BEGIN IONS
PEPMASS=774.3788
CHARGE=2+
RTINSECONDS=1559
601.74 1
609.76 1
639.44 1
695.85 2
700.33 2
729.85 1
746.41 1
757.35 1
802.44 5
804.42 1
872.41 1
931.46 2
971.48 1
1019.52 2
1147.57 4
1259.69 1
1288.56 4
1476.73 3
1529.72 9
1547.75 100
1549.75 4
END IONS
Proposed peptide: ASLEESEGNKQDLK
Est. probability: 0.85
Modified residues: none; Intensity explained: 79%; Cleavages seen: 4 of 13; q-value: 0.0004; Protein's organism: Homo sapiens; Peptide ends: one end was not made by the enzyme
Peaks accounted for: 729.85 y13-H2O++; 802.44 y7; 1147.57 y10; 1288.56 b12; 1476.73 y13; 1547.75 precursor

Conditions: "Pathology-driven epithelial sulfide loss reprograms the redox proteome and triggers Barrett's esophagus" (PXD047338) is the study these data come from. Material from Homo sapiens was analysed. Biopsies lysed in HEN buffer with NBF-Cl; persulfidated proteins enriched (dimedone-based switch) or total proteome after methanol/chloroform precipitation; trypsin digestion, HLB desalting; nanoLC C18 gradient, timsTOF Pro 2 PASEF DDA; PEAKS Online. For digestion, trypsin was used. Instrument for these spectra: timsTOF Pro 2.